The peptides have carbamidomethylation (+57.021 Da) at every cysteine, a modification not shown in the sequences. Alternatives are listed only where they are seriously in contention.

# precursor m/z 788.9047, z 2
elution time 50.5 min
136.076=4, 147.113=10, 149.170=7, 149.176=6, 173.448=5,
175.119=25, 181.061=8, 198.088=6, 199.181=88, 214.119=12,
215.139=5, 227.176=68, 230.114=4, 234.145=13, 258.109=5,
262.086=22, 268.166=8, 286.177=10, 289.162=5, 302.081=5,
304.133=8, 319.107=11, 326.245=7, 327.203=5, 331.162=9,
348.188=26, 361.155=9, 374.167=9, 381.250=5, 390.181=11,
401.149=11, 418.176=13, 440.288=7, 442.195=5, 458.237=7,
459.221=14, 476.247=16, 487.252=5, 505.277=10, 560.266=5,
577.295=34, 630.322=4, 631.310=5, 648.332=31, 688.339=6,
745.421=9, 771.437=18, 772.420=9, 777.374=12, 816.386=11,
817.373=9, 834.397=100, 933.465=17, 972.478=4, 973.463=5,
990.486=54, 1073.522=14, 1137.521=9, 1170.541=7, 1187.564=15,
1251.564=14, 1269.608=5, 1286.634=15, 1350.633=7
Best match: IIVNM(+15.99)GVGEATQNSK (confidence 99%)
Modified residues: oxidation on M5; Elemental formula: C65H113N19O24S; Monoisotopic mass: 1575.7927 Da; Backbone bonds with an ion: 13 of 14; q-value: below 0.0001; Protein match: Large ribosomal subunit protein uL5 (rplE, Q8RIG8); Position in protein: 38-52; Measured neutral mass: 1575.795 Da; Residues the ladder does not order: none
Fragment ions: {"y1": 147.113, "y2": 234.145, "y3": 348.188, "y4": 476.247, "y5": 577.295, "y6": 648.332, "y7": 777.374, "y8": 834.397, "y9": 933.465, "y10": 990.486, "y11": 1137.521, "y12": 1251.564, "y13": 1350.633, "b2": 227.176, "b3": 326.245, "b4": 440.288, "y3-NH3": 331.162, "y4-H2O": 458.237, "y4-NH3": 459.221, "y5-NH3": 560.266, "y6-H2O": 630.322, "y6-NH3": 631.310, "y8-H2O": 816.386, "y8-NH3": 817.373, "y10-H2O": 972.478, "y10-NH3": 973.463, "y11-CH4SO": 1073.522, "y12-CH4SO": 1187.564, "y13-CH4SO": 1286.634, "a2": 199.181, "int(VN)": 214.119, "int(TQ)": 230.114, "int(GEA)": 258.109, "int(NM(+15.99))": 262.086, "int(M(+15.99)GV)": 304.133, "int(NM(+15.99)G)": 319.107, "int(IVN)": 327.203, "int(VNM(+15.99))": 361.155, "int(VNM(+15.99)G)": 418.176}

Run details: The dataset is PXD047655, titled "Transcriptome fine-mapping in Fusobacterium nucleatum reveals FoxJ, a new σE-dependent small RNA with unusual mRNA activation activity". Biological source: Fusobacterium nucleatum subsp. nucleatum ATCC 23726. Sample conditions: strain: ATCC 23726; material: cells; genome: NZ_CP028109.1. Digestion of the proteins employed trypsin. Mass spectrometer Orbitrap Fusion, fragmentation HCD.